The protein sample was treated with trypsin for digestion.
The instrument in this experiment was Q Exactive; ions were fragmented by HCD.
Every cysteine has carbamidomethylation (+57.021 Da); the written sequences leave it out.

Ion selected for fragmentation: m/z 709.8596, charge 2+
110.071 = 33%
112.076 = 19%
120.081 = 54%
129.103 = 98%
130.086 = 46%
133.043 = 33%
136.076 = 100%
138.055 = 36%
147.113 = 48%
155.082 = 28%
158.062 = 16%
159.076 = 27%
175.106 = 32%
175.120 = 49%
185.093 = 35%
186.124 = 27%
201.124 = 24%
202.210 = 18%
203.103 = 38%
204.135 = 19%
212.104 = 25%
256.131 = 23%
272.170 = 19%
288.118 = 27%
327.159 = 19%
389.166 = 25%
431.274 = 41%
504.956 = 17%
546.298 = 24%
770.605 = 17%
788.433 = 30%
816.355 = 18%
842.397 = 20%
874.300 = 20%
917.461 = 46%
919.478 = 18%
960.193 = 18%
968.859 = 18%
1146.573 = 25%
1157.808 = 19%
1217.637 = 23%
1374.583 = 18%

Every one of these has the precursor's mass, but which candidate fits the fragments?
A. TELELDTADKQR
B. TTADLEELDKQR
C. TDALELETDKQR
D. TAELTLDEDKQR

B fits best.

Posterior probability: 0.99
Interpreted peaks: 175.12 is y_1, 431.27 is y_3, 546.30 is y_4, 788.43 is y_6, 917.46 is y_7, 203.10 is b_2, 389.17 is b_4, 185.09 is b_2-H2O, 256.13 is b_3-H2O, 175.11 is a_2, 288.12 is internal TAD